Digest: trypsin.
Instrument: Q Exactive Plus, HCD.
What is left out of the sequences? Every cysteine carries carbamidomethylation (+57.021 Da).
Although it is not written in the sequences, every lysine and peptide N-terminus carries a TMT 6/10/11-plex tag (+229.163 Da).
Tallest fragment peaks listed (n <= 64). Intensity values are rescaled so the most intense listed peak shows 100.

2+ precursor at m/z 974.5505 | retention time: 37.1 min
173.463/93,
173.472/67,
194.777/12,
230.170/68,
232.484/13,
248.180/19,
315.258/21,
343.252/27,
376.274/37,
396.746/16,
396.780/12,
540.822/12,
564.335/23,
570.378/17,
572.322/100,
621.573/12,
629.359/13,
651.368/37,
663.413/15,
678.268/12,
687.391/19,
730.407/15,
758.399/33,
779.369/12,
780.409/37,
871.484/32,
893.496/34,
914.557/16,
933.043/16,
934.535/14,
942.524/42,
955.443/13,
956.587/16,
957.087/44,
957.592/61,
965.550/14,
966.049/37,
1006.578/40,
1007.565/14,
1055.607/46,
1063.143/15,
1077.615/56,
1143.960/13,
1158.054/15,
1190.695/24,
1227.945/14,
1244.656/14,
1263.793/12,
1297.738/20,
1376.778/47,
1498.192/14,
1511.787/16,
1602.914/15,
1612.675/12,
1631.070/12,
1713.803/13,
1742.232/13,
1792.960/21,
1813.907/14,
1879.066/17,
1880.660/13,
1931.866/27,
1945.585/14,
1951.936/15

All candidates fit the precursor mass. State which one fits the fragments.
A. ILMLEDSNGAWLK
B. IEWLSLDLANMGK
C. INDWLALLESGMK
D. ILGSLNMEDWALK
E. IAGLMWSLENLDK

The answer is C.

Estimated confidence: almost certain
Peak identities: 376.274 = y1 | 564.335 = y3 | 651.368 = y4 | 780.409 = y5 | 893.496 = y6 | 1006.578 = y7 | 1077.615 = y8 | 1190.695 = y9 | 1376.778 = y10 | 343.252 = b1 | 572.322 = b3 | 758.399 = b4 | 871.484 = b5 | 942.524 = b6 | 1055.607 = b7 | 1297.738 = b9 | 315.258 = a1 | 730.407 = a4 | 965.550 = prec-H2O²⁺ | 230.170 = intact tag